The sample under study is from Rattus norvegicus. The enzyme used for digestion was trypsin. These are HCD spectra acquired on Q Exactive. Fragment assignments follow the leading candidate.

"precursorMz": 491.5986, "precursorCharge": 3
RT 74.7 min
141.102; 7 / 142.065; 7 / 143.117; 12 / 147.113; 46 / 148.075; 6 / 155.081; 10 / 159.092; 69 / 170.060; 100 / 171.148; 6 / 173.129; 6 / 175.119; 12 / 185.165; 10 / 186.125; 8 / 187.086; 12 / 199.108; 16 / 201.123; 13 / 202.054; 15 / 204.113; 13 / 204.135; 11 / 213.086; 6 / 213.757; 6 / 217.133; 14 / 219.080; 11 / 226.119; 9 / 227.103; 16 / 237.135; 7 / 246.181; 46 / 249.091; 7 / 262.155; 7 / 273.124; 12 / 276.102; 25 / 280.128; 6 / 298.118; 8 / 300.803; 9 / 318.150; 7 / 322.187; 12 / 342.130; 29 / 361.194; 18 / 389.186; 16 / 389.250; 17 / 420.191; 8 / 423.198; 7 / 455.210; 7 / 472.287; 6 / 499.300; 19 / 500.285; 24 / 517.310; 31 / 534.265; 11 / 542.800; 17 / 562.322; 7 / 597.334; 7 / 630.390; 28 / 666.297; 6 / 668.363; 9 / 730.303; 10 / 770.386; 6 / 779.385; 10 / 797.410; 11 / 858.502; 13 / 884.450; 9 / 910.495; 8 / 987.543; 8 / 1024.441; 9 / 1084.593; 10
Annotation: 147.11 (y1 +K) | 204.14 (y2 +G) | 389.25 (y3 +K[Carbamidomethyl]) | 517.31 (y4 +Q) | 630.39 (y5 +I) | 858.50 (y7 +DL) | 987.54 (y8 +E) | 1084.59 (y9 +P) | 542.80 (y9 2+) | 219.08 (b2 +AM[Oxidation]) | 276.10 (b3 +G) | 389.19 (b4 +L) | 730.30 (b7 +PED) | 186.13 (y2-H2O) | 499.30 (y4-H2O) | 500.29 (y4-NH3) | 155.08 (b2-CH4SO) | 318.15 (int. M[Oxidation]GL) | 342.13 (int. PED) | 455.21 (int. LPED)
Best match: AM[Oxidation]GLPEDLIQK[Carbamidomethyl]GK
P(correct): 0.90
Modified residues: oxidation on M2 and carbamidomethylation on K11; Elemental formula: C63H109N17O21S; Theoretical neutral mass: 1471.7705 Da; Mass error: +2.4 ppm; Matched intensity: 37%; Bond coverage: 11 of 12; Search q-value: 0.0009; Protein match: Fatty acid-binding protein, liver (Fabp1, P02692); Precursor neutral mass: 1471.774 Da; Residues the ladder does not order: A1-M2